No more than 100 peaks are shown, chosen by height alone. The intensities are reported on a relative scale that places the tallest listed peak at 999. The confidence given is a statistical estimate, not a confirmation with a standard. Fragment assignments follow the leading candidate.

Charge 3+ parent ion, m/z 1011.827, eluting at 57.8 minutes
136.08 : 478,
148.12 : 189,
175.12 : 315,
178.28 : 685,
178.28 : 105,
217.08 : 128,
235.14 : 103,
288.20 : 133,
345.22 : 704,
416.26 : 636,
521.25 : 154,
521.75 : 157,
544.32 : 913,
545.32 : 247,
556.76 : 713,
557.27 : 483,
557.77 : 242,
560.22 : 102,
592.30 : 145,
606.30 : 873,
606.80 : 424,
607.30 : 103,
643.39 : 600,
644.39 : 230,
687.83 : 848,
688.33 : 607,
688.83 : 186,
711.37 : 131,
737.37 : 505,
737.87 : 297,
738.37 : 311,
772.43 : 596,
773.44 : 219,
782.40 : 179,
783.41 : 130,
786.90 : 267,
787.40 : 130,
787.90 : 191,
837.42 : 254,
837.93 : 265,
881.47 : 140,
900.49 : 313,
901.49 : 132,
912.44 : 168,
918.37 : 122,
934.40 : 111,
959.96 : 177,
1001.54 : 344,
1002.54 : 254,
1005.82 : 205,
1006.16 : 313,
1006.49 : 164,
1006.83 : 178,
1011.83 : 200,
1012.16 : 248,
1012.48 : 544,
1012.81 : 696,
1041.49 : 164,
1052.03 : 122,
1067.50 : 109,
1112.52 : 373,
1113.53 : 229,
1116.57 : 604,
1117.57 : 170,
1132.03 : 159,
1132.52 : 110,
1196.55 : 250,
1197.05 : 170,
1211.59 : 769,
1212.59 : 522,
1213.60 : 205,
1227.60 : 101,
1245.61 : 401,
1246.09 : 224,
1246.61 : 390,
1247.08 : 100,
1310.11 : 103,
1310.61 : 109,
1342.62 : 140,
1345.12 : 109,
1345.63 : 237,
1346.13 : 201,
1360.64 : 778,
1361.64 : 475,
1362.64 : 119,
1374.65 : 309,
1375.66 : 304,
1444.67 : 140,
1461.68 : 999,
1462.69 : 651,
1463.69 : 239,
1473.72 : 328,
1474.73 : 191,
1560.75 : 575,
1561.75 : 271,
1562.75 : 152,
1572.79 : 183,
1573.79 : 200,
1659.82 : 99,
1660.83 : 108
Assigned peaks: 175.12 -> y1 +R, 288.20 -> y2 +L, 345.22 -> y3 +G, 416.26 -> y4 +A, 544.32 -> y5 +Q, 643.39 -> y6 +V, 772.43 -> y7 +E, 900.49 -> y8 +Q, 1001.54 -> y9 +T, 1116.57 -> y10 +D, 1245.61 -> y11 +E, 1360.64 -> y12 +D, 1461.68 -> y13 +T, 1560.75 -> y14 +V, 1659.82 -> y15 +V, 912.44 -> b8, 1041.49 -> b9 +E, 521.25 -> b9(2+), 1112.52 -> b10 +A, 556.76 -> b10(2+), 1211.59 -> b11 +V, 606.30 -> b11(2+), 1374.65 -> b12 +Y, 687.83 -> b12(2+), 1473.72 -> b13 +V, 737.37 -> b13(2+), 1572.79 -> b14 +V, 786.90 -> b14(2+), 837.42 -> b15(2+) +T, 1067.50 -> b19(2+), 1345.12 -> b24(2+), 1227.60 -> y11-H2O, 1342.62 -> y12-H2O, 1005.82 -> precursor-H2O(3+), 1011.83 -> precursor(3+), 217.08 -> int TD, 711.37 -> int PDKQIE, 136.08 -> Y immonium, 521.75 -> b9(2+) iso1, 545.32 -> y5 iso1, 557.27 -> b10(2+) iso1, 557.77 -> b10(2+) iso2, 606.80 -> b11(2+) iso1, 607.30 -> b11(2+) iso2, 644.39 -> y6 iso1, 688.33 -> b12(2+) iso1, 688.83 -> b12(2+) iso2, 737.87 -> b13(2+) iso1, 738.37 -> b13(2+) iso2, 773.44 -> y7 iso1, 787.40 -> b14(2+) iso1, 787.90 -> b14(2+) iso2, 837.93 -> b15(2+) iso1, 901.49 -> y8 iso1, 1002.54 -> y9 iso1, 1006.16 -> precursor-H2O(3+) iso1, 1006.49 -> precursor-H2O(3+) iso2, 1006.83 -> precursor-H2O(3+) iso3, 1012.16 -> precursor(3+) iso1, 1113.53 -> b10 iso1, 1117.57 -> y10 iso1, 1212.59 -> b11 iso1, 1213.60 -> b11 iso2, 1246.61 -> y11 iso1, 1345.63 -> b24(2+) iso1, 1346.13 -> b24(2+) iso2, 1361.64 -> y12 iso1, 1362.64 -> y12 iso2, 1375.66 -> b12 iso1, 1462.69 -> y13 iso1, 1463.69 -> y13 iso2, 1474.73 -> b13 iso1, 1561.75 -> y14 iso1, 1562.75 -> y14 iso2, 1573.79 -> b14 iso1, 1660.83 -> y15 iso1
Best hit: SNEPDKQIEAVYVVTDEDTQEVQAGLR
Probability: 99%
Modifications: none | Elemental formula: C128H205N35O50 | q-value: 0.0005 | Protein match: Probable cytosol aminopeptidase (pepA, O32106) | Position in protein: 143-169 | Measured neutral mass: 3032.459 Da | Stretches of unproven order: S1-I8

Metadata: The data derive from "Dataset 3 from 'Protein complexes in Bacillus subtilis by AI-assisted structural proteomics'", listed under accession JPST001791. Organism: Bacillus subtilis subsp. subtilis str. 168. Conditions of this sample: strain: 168; material: cells, soluble proteome; treatment: in-cell crosslinking with DSSO; extract: crosslinked peptides enriched by cation exchange and size exclusion chromatography. Cleavage enzyme: trypsin. Source instrument: Orbitrap Fusion Lumos.